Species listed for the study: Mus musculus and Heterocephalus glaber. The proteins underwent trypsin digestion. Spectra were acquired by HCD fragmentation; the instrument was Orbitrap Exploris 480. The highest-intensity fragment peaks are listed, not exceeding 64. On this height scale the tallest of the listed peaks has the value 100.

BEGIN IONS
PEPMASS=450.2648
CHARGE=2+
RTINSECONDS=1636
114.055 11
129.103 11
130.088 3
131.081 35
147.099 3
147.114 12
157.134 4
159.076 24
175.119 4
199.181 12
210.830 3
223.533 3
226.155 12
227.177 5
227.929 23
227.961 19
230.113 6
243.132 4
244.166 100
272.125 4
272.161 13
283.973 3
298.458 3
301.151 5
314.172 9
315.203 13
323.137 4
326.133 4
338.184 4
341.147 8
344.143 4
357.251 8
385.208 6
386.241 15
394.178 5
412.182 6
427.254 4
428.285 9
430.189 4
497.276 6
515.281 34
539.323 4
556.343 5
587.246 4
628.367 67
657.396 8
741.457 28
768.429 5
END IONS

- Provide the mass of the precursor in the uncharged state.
  M = (m/z − 1.00728) × 2 = 898.515 Da.

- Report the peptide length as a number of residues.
  The peptide has 9 residues.

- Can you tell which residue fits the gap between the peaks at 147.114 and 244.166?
  The gap comes to 97.052. The residue that fits is proline (P), residue mass 97.053.

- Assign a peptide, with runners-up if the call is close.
  SAILEAAPK
P(correct): 0.99
Not ruled out: none close

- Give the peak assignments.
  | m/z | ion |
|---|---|
| 129.10 | y1-H2O |
| 130.09 | y1-NH3 |
| 131.08 | a2 |
| 147.11 | y1 |
| 159.08 | b2 |
| 199.18 | int(IL-CO) |
| 226.16 | y2-H2O |
| 227.18 | int(IL) |
| 243.13 | int(LE) |
| 244.17 | y2 |
| 272.13 | int(EAA) |
| 272.16 | b3 |
| 314.17 | int(LEA) |
| 315.20 | y3 |
| 385.21 | int(LEAA) |
| 386.24 | y4 |
| 427.25 | int(AILE) |
| 497.28 | y5-H2O |
| 515.28 | y5 |
| 628.37 | y6 |
| 741.46 | y7 |

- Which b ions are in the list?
  b2 and b3.

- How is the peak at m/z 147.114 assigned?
  For m/z 147.114, the assignment is y1: the last residue (K), charge 1+.

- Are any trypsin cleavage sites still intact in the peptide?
  It has none.

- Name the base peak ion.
  m/z 244.166, ion y2, the last 2 residues (PK), charge 1+.